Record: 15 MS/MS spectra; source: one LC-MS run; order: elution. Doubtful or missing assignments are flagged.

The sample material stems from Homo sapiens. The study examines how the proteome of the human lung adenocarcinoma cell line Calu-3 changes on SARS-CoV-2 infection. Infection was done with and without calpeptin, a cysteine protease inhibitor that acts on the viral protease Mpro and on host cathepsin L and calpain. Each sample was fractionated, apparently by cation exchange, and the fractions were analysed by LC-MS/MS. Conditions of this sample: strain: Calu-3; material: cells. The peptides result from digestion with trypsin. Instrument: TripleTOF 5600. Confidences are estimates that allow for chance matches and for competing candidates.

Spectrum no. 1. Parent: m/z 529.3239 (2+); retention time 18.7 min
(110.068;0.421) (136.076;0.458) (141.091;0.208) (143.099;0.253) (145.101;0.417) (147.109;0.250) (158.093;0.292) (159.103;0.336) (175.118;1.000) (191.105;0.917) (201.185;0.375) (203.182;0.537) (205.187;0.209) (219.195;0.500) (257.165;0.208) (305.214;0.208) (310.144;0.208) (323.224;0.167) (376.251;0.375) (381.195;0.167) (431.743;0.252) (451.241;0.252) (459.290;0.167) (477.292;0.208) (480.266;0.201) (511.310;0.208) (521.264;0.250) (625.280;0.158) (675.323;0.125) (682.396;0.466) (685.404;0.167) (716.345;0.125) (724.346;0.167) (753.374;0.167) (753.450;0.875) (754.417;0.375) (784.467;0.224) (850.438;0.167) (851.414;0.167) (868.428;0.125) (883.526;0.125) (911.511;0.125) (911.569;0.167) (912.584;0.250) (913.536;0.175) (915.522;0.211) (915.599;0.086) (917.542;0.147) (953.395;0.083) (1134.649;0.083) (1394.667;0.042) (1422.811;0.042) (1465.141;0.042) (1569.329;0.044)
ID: [+304.2054]-ATHAVVR
Estimated probability: 40%
Alternatives: another sequence or form (confidence 60%)
Observed mass: 1056.633 Da
Ion assignments: 175.12 y(1) | 682.40 y(6) | 376.25 b(1) | 477.29 b(2) | 685.40 b(4) | 784.47 b(5) | 883.53 b(6) | 158.09 y(1)-NH3 | 257.17 y(2)-NH3 | 459.29 b(2)-H2O | 110.07 imm. H | 305.21 whole tag

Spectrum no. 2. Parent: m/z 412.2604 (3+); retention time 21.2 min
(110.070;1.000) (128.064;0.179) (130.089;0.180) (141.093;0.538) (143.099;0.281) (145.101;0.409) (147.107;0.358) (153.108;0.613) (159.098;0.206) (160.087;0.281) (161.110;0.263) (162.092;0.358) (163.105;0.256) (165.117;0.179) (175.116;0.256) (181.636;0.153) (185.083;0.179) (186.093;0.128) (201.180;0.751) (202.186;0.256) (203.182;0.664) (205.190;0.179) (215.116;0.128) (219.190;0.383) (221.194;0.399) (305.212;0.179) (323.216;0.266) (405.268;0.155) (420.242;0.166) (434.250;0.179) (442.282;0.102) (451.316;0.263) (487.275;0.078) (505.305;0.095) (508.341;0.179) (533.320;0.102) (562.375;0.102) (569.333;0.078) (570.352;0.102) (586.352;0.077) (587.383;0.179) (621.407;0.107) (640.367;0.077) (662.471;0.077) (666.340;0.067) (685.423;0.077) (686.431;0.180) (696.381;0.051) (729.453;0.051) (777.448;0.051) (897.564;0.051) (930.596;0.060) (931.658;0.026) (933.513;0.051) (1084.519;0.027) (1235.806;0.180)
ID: unidentified
Observed mass: 1233.759 Da

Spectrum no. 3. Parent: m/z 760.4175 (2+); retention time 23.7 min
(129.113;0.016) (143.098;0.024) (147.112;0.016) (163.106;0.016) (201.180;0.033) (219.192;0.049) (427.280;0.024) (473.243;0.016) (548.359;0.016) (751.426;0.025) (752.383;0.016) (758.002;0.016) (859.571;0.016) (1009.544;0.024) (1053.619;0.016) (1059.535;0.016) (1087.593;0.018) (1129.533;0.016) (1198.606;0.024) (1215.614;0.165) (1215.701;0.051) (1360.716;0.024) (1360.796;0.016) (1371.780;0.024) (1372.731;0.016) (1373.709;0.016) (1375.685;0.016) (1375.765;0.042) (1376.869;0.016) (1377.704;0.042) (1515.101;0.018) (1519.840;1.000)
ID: no reliable match
Observed mass: 1518.820 Da

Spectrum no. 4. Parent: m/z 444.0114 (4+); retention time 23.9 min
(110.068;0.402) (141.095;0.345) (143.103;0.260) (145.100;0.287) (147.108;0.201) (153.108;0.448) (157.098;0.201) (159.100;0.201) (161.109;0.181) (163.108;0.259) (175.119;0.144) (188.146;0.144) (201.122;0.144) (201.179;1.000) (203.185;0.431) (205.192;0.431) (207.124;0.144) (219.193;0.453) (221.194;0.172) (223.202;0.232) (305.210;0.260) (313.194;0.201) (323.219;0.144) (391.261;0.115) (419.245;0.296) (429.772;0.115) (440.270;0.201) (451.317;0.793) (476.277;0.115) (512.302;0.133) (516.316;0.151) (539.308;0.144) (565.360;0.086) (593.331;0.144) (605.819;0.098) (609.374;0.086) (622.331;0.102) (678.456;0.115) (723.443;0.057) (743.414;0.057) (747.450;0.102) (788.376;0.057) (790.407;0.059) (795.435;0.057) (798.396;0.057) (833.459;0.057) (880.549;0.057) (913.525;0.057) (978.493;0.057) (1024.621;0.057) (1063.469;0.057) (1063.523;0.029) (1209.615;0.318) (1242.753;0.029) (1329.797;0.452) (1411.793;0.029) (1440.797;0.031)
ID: no reliable match
Observed mass: 1772.016 Da

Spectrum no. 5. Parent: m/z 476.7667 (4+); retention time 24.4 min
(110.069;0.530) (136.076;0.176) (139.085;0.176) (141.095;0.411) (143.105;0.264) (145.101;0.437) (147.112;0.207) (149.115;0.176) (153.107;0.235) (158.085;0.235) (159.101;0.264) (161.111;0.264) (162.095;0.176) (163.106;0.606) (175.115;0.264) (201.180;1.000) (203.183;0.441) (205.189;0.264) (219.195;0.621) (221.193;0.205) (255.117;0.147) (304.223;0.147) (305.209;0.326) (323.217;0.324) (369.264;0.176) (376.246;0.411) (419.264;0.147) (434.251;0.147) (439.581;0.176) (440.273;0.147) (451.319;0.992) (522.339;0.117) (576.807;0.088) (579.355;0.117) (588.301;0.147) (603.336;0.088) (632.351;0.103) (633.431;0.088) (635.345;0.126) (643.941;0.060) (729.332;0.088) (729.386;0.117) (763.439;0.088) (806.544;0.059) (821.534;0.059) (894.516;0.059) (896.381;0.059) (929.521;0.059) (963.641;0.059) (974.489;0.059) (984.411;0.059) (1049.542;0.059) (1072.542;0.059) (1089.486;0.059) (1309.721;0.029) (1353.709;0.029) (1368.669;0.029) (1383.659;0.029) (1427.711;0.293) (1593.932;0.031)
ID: none found
Observed mass: 1903.038 Da

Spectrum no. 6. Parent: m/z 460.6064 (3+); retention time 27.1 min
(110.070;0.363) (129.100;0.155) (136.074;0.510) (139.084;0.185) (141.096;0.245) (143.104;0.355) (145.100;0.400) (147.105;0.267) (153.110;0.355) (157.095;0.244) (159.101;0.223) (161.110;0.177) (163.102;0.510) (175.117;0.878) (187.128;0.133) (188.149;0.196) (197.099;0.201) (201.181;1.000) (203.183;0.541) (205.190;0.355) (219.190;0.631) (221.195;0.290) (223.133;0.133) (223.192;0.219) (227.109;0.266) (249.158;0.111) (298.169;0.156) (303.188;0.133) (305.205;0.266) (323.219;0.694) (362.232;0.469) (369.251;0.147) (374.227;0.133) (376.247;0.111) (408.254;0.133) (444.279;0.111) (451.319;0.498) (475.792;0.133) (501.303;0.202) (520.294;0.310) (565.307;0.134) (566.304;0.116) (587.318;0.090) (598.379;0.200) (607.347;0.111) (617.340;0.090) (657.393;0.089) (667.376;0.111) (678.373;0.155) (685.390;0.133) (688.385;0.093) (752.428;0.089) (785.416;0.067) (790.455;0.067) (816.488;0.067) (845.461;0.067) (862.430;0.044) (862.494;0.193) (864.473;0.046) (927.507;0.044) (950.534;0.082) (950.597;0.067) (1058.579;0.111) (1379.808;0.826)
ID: no reliable match
Observed mass: 1378.797 Da

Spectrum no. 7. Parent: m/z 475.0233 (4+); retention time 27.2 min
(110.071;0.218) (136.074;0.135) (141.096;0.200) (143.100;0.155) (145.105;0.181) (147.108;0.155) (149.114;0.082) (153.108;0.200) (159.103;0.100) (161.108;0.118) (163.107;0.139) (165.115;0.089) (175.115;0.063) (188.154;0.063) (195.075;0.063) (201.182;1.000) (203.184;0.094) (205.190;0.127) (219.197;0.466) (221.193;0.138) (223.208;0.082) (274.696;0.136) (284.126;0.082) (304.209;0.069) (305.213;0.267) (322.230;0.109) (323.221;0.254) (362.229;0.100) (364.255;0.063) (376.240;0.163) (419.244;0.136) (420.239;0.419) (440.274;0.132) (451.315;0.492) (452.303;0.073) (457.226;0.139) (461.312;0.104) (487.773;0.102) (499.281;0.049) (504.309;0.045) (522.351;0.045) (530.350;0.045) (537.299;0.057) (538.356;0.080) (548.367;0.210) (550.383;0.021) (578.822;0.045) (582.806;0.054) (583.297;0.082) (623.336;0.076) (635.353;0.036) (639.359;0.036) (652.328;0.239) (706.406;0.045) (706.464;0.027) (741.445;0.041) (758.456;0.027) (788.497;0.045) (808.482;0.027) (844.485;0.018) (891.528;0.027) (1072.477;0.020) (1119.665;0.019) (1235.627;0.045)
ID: unidentified
Observed mass: 1896.064 Da

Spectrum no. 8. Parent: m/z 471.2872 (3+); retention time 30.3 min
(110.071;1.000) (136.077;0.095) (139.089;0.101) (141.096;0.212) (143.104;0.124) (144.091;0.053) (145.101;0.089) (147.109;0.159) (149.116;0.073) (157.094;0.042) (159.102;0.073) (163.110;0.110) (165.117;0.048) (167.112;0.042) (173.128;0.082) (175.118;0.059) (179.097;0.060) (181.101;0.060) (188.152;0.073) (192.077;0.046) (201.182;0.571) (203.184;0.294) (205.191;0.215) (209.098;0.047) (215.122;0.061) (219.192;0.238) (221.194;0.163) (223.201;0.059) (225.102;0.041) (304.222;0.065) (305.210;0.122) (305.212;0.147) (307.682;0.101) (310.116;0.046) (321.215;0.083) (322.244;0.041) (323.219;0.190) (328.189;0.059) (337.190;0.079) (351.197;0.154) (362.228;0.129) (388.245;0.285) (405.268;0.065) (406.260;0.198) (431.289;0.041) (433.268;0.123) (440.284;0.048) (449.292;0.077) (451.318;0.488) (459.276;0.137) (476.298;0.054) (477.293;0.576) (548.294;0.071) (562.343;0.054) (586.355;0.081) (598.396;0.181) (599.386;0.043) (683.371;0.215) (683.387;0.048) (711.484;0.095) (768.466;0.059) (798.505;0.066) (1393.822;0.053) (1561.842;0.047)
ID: [+304.2054]-TAHSLFK[+304.2054]
Estimated probability: 90%
Alternatives: none found
Backbone bonds with an ion: 6 of 6
Protein's organism: Homo sapiens
Observed mass: 1410.840 Da
Ion assignments: 451.32 y(1) | 598.40 y(2) | 798.51 y(4) | 406.26 b(1) | 477.29 b(2) | 307.68 b(3) 2+ | 351.20 b(4) 2+ | 459.28 y(5)-H2O 2+ | 683.37 b(4)-H2O | 586.36 a(3) | 110.07 imm. H | 305.21 whole tag

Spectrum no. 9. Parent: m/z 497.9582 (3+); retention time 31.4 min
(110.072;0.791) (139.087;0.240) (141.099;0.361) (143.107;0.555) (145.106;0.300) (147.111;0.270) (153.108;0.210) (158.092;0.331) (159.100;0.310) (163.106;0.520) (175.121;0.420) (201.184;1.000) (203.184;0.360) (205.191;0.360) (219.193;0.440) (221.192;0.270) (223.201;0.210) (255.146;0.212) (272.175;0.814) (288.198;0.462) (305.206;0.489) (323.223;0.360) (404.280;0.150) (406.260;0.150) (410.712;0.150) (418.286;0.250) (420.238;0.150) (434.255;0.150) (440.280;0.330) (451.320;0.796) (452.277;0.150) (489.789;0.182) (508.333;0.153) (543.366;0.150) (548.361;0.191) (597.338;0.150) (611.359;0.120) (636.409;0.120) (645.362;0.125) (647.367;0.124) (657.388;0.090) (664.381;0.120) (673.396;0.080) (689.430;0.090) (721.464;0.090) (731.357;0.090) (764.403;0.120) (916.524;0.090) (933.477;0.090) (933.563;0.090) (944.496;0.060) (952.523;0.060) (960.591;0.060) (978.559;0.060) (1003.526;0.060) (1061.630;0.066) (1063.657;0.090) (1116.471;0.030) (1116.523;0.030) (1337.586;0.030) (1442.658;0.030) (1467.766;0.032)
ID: [+304.2054]-VRPAYSLEPR
Estimated probability: 60%
Alternatives: another sequence or form (confidence 40%)
Observed mass: 1490.853 Da
Ion assignments: 175.12 y(1) | 272.18 y(2) | 764.40 y(6) | 404.28 b(1) | 978.56 b(6) | 489.79 b(6) 2+ | 158.09 y(1)-NH3 | 255.15 y(2)-NH3 | 543.37 b(2)-NH3

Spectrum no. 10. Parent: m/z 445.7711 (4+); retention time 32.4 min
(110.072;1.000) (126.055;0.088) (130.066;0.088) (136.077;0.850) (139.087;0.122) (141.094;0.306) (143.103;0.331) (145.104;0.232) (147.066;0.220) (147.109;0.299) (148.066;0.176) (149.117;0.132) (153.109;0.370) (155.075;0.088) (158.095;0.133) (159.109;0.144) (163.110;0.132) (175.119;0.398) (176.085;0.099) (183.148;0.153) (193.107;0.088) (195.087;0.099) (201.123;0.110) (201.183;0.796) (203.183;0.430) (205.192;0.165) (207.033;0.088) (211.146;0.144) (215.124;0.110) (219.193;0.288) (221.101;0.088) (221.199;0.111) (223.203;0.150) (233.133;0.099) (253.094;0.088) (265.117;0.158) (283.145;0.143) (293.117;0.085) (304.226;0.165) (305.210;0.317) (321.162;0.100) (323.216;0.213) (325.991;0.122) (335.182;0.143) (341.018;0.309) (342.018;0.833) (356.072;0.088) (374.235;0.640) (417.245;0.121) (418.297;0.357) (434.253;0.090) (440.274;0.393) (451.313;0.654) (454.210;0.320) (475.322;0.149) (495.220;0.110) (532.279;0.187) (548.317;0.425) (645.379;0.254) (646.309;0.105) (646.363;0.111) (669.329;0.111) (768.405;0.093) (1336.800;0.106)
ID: unknown
Observed mass: 1779.055 Da

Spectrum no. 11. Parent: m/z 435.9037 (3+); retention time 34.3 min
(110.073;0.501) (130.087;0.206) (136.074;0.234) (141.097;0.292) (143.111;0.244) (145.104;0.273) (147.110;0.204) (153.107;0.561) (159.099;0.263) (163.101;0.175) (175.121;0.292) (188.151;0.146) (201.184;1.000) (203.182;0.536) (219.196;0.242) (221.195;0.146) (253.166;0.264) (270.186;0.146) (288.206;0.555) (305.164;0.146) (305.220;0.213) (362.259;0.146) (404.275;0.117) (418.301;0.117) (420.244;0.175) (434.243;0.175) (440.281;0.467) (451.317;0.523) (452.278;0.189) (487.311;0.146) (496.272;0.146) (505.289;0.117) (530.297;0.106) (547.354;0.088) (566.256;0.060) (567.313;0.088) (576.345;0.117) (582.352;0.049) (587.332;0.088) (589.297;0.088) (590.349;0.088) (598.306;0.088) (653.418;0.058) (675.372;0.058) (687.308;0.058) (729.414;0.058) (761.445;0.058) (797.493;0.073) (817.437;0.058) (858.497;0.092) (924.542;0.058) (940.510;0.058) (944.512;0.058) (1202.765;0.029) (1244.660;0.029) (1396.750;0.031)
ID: no reliable match
Observed mass: 1304.689 Da

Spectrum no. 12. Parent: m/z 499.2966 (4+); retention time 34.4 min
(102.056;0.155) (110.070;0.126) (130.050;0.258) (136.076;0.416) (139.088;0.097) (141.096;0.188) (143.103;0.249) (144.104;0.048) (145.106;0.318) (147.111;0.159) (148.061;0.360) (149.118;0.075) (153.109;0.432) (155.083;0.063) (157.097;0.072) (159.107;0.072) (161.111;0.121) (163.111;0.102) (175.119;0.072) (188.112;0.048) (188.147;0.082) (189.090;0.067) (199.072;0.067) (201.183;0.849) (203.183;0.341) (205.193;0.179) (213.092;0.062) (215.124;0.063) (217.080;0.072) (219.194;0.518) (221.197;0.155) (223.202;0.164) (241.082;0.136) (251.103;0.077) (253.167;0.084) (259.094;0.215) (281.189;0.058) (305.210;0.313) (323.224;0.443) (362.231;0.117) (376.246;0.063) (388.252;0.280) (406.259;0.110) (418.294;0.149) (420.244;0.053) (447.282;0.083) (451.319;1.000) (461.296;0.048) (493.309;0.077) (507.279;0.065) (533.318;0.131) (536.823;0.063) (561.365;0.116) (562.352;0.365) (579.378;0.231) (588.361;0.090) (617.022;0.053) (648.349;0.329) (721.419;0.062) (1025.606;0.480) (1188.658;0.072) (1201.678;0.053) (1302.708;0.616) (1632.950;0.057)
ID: unidentified
Observed mass: 1993.157 Da

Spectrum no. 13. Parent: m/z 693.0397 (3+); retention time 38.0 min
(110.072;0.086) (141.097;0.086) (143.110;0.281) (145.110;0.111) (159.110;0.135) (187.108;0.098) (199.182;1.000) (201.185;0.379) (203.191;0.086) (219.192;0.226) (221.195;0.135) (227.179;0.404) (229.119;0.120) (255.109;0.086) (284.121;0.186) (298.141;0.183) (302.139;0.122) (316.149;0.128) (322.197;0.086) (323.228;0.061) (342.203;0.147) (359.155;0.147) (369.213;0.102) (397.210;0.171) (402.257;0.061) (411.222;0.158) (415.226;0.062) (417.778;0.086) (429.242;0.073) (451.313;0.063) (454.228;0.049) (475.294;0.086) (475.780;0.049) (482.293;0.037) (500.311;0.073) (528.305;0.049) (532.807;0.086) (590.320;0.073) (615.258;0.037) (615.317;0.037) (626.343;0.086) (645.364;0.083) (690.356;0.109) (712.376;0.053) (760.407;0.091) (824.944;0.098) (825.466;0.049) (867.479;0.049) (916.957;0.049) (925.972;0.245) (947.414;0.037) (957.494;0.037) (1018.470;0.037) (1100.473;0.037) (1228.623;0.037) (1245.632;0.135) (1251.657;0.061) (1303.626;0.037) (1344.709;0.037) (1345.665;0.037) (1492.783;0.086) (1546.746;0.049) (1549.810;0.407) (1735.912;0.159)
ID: none found
Observed mass: 2076.097 Da

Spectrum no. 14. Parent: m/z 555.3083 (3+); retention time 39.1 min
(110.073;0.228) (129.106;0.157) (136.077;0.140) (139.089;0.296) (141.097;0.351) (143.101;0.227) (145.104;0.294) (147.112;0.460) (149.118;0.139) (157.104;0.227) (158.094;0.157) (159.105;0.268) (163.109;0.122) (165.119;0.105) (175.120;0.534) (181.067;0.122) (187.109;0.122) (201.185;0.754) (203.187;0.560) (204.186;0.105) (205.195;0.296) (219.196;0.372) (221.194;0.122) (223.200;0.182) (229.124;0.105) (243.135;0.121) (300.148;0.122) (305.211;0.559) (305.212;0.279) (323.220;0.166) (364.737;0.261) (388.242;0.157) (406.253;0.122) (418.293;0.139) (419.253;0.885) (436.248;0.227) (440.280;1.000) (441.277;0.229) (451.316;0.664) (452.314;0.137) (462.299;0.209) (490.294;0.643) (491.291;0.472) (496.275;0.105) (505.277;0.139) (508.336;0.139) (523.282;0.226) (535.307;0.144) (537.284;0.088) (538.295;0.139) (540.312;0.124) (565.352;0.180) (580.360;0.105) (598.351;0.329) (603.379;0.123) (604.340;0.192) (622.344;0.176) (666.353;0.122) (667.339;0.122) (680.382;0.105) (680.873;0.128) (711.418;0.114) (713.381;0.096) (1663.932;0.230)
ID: none found
Observed mass: 1662.903 Da

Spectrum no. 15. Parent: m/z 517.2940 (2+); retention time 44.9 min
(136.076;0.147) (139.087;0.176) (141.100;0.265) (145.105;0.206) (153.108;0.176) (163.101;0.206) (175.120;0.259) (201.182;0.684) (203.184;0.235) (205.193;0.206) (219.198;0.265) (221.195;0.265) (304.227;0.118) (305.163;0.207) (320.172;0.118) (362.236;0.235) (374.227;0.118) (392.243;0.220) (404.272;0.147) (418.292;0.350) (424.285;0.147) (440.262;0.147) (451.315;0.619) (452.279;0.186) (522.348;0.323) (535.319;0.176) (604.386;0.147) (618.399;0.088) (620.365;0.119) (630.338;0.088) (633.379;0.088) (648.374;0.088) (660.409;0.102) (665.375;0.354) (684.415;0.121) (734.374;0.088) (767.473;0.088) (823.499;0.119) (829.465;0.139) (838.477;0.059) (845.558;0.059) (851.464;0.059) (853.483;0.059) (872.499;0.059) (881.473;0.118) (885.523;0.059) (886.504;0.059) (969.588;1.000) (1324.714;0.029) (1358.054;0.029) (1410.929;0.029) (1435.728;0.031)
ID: no confident match
Observed mass: 1032.573 Da